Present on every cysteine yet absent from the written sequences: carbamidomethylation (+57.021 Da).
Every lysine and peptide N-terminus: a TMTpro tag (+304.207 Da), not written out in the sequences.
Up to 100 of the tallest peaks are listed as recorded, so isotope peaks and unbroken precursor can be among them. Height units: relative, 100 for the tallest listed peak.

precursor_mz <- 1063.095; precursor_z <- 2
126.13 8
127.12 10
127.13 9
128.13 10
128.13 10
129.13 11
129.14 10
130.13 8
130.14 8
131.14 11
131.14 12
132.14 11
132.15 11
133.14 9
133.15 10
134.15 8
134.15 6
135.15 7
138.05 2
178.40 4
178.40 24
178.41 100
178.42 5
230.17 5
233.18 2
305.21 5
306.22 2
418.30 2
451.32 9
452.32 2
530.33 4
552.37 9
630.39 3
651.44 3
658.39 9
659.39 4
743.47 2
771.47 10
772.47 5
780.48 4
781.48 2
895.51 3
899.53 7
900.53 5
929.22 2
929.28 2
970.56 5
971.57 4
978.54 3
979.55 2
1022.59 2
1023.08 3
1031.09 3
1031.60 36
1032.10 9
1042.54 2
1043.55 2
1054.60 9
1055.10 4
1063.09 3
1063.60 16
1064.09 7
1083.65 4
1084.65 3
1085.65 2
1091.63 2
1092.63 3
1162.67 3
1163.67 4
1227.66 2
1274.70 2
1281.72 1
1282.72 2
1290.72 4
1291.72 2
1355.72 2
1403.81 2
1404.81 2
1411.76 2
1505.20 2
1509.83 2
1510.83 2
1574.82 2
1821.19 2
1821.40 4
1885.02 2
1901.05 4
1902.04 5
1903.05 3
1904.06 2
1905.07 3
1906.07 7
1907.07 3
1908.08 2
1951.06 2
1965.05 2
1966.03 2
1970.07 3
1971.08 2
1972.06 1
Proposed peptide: PQQIQALM[+15.9949]DEVTK
ID confidence: confident
PTMs: oxidation on M8
Share of listed intensity explained: 52%
Cleavages seen: 11 of 12
Organism: Homo sapiens
Residues the ladder does not order: P1-Q2
Annotated peaks: 131.14 (reporter), 129.13 (reporter), 132.14 (reporter), 132.15 (reporter), 131.14 (reporter), 128.13 (reporter), 129.14 (reporter), 128.13 (reporter), 133.15 (reporter), 127.12 (reporter), 771.47 (b4+), 658.39 (b3+), 133.14 (reporter), 127.13 (reporter), 552.37 (y2+), 451.32 (y1+), 130.14 (reporter), 126.13 (reporter), 134.15 (reporter), 130.13 (reporter), 135.15 (reporter), 899.53 (b5+), 134.15 (reporter), 970.56 (b6+), 772.47 (b4+ isotope), 305.21 (whole tag), 900.53 (b5+ isotope), 971.57 (b6+ isotope), 1163.67 (y8-CH4SO+ isotope), 1083.65 (b7+), 530.33 (b2+), 659.39 (b3+ isotope), 780.48 (y4+), 1290.72 (y9-CH4SO+), 1084.65 (b7+ isotope), 1031.09 (precursor-CH4SO++), 1162.67 (y8-CH4SO+), 978.54 (y6-CH4SO+), 895.51 (y5+), 651.44 (y3+), 1063.09 (precursor++), 1092.63 (y7-CH4SO+ isotope), 630.39 (a3+), 743.47 (a4+), 1404.81 (y10-CH4SO+ isotope), 452.32 (y1+ isotope), 1510.83 (b11-CH4SO+ isotope), 1291.72 (y9-CH4SO+ isotope), 979.55 (y6-CH4SO+ isotope), 1403.81 (y10-CH4SO+), 1509.83 (b11-CH4SO+), 1091.63 (y7-CH4SO+), 1282.72 (b9-CH4SO+ isotope), 781.48 (y4+ isotope), 306.22 (whole tag isotope), 1043.55 (y6+ isotope), 1085.65 (b7+ 2nd isotope), 1042.54 (y6+), 1281.72 (b9-CH4SO+)

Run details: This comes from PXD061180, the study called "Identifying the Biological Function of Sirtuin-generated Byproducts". Biological source: Homo sapiens. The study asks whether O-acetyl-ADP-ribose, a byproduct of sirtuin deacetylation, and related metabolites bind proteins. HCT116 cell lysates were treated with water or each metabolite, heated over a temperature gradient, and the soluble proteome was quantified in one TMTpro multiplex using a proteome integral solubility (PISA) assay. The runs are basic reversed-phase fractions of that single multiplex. Experimental condition: strain: HCT116; material: cell lysate; extract: soluble fraction after 48-58 °C heat gradient; multiplexed treatments: water control, O-acetyl-ADP-ribose, ADP-ribose, nicotinamide, NAD, AMP (1 mM each). Protein digestion was performed with trypsin. Instrument: Orbitrap Fusion Lumos; fragmentation: HCD.